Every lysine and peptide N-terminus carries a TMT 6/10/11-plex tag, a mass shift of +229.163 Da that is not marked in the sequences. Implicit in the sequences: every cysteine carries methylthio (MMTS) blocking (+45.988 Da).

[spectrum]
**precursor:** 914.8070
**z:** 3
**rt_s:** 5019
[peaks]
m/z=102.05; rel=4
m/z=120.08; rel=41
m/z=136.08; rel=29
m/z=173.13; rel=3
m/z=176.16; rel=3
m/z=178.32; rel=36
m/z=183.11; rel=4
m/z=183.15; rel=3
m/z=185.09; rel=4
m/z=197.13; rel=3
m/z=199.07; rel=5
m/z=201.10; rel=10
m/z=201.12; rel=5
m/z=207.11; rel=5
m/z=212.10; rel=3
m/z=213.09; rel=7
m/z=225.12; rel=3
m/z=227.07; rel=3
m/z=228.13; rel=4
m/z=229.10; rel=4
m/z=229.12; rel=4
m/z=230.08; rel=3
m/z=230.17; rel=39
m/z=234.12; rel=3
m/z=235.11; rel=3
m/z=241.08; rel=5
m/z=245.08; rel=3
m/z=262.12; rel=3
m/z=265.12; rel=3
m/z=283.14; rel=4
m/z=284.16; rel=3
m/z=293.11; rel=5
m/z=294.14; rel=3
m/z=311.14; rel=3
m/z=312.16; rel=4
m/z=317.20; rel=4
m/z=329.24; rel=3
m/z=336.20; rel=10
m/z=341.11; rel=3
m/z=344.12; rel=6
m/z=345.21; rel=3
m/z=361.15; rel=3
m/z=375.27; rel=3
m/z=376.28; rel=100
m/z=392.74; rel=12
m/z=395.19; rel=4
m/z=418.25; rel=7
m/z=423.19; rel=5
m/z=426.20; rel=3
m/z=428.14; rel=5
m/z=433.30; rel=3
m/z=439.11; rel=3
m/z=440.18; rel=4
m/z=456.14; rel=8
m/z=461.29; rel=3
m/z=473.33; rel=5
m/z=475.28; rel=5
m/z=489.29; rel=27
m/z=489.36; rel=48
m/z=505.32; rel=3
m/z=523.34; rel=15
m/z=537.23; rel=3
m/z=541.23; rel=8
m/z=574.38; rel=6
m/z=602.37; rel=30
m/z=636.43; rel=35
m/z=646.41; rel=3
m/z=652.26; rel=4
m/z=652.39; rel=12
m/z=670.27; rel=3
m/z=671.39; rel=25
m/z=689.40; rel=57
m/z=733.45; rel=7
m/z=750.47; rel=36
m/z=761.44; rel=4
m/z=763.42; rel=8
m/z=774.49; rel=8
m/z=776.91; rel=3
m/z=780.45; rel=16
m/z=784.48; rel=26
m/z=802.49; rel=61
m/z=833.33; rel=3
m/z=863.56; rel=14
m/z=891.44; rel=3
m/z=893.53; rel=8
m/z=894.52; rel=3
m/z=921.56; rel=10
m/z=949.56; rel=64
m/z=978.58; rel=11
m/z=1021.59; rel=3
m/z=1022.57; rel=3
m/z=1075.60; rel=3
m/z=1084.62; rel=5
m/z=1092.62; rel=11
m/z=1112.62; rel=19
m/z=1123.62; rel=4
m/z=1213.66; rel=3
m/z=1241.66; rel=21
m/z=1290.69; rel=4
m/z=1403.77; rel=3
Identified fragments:
y1 +K 376.28
y2 +I 489.36
y3 +F 636.43
y4 +N 750.47
y5 +L 863.56
y6 +D 978.58
y7 +N 1092.62
b1 +S 317.20
b2 +T 418.25
b3 +A 489.29
b4 +I 602.37
b5 +S 689.40
b6 +L 802.49
b7 +F 949.56
b8 +Y 1112.62
b9 +E 1241.66
y4-NH3 733.45
y7-NH3 1075.60
y9-H3PO4 1290.69
y10-H3PO4 1403.77
b5-H2O 671.39
b6-H2O 784.48
a3 461.29
a4 574.38
a6 774.49
a7 921.56
a8 1084.62
a9 1213.66
int IS-CO 173.13
int IS-H2O 183.11
int IS 201.12
int LN 228.13
int DL 229.12
int ND 230.08
int NF-CO 234.12
int NF 262.12
int YE-CO 265.12
int FY-CO 283.14
int YE 293.11
int FY 311.14
int FYE 440.18
Imm-E 102.05
Imm-F 120.08
Imm-Y 136.08
intact tag 230.17
Suggested sequence: STAISLFYELS[Phospho]ENDLNFIK, very strong, 99%
Molecular formula: C117[13C]8H195N24[15N]2O40P; Precursor error: +0.8 ppm; Explained intensity: 73%; From protein: Elongation factor 2 (Eef2, P58252); Taxon: Mus musculus; Precursor neutral mass: 2741.399 Da

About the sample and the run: Material from Mus musculus was analysed. Sample details: strain: C57BL/6J; material: quadriceps muscle; extract: TiO2 phosphopeptide enrichment (acetyl-lysine flow-through); sex: male; mixed groups: young, aged, aged + Corylin, pooled reference. Enzymatic digestion was performed using trypsin. Acquisition instrument: Orbitrap Fusion Lumos.